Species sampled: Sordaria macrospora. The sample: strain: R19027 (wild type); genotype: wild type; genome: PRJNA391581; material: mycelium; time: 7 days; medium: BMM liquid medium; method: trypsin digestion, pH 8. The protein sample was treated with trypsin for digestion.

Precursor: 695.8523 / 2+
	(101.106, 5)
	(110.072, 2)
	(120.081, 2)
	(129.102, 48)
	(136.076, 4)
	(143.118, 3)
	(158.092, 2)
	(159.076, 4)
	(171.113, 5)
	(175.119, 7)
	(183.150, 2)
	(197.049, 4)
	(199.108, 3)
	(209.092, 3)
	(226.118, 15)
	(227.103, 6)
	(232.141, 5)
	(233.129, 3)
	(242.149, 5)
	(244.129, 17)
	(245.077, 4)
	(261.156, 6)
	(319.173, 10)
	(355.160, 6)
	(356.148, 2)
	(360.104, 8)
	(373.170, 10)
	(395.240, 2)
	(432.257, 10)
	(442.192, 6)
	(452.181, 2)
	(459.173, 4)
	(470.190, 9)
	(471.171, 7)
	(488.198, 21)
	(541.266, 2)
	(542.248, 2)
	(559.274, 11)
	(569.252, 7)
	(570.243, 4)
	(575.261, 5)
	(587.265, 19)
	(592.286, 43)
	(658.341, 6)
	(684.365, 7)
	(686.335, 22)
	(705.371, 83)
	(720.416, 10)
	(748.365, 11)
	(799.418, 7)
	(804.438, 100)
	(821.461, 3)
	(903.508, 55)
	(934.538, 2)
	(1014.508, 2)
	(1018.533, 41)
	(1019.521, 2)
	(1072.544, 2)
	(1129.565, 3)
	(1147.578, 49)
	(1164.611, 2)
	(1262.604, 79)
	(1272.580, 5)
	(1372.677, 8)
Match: KDEDVVIC(cam)LSGR
Probability correct: 0.99
Lower-ranked matches: n/a
Modifications: carbamidomethylation on C8; Elemental formula: C57H99N17O21S; Matched intensity: 81%; Bond coverage: 11 of 11; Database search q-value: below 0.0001; Taxon: Sordaria macrospora
Assigned peaks: 175.119 is y1, 232.141 is y2, 319.173 is y3, 432.257 is y4, 592.286 is y5, 705.371 is y6, 804.438 is y7, 903.508 is y8, 1018.533 is y9, 1147.578 is y10, 1262.604 is y11, 244.129 is b2, 373.170 is b3, 488.198 is b4, 587.265 is b5, 686.335 is b6, 799.418 is b7, 158.092 is y1-NH3, 575.261 is y5-NH3, 1129.565 is y10-H2O, 226.118 is b2-H2O, 227.103 is b2-NH3, 355.160 is b3-H2O, 356.148 is b3-NH3, 470.190 is b4-H2O, 471.171 is b4-NH3, 569.252 is b5-H2O, 570.243 is b5-NH3, 101.106 is a1, 559.274 is a5, 658.341 is a6, 245.077 is int(DE), 360.104 is int(DED), 459.173 is int(DEDV)